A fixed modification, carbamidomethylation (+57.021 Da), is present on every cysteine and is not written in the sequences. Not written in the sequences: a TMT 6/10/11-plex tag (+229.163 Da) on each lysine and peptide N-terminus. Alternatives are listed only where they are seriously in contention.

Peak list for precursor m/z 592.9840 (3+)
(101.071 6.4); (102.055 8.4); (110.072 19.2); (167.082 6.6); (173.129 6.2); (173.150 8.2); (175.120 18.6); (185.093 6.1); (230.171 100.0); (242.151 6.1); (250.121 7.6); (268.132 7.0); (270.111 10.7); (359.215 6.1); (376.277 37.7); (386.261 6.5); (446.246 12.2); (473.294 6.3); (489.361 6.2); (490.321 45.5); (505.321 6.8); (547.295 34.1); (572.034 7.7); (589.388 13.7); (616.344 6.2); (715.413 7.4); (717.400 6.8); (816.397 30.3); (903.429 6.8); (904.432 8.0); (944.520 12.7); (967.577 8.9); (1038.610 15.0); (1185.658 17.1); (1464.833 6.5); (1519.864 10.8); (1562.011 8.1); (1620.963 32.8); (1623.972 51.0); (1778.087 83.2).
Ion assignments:
376.277	y1 +K
490.321	y2 +N
589.388	y3 +V
359.215	b1 +E
446.246	b2 +S
547.295	b3 +T
816.397	b6 +PGD
903.429	b7 +S
473.294	y2-NH3
270.111	internal-PGD
102.055	imm(E)
230.171	cleaved tag
Likeliest peptide: ESTPGDSPSTVNK
Conf.: almost certain
PTMs: only the fixed ones
Theoretical neutral mass: 1775.9307 Da
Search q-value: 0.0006
Species: Homo sapiens
Order not fixed by the main ion series: P4-D6, P8-T10

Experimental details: The sample is from Homo sapiens. Sample details: strain: iPSC line with NKX2-1 GFP and SFTPC tdTomato reporters; material: iPSC-derived alveolar epithelial type 2 cells; genotype: doxycycline-inducible KRAS G12D in AAVS1; extract: whole proteome; tmt mix: doxycycline vs vehicle. Enzymatic digestion was performed using trypsin. Spectrometer: Q Exactive HF-X. These are deconvoluted peaks, so an ion of higher charge, the precursor included, can appear at its 1+ m/z.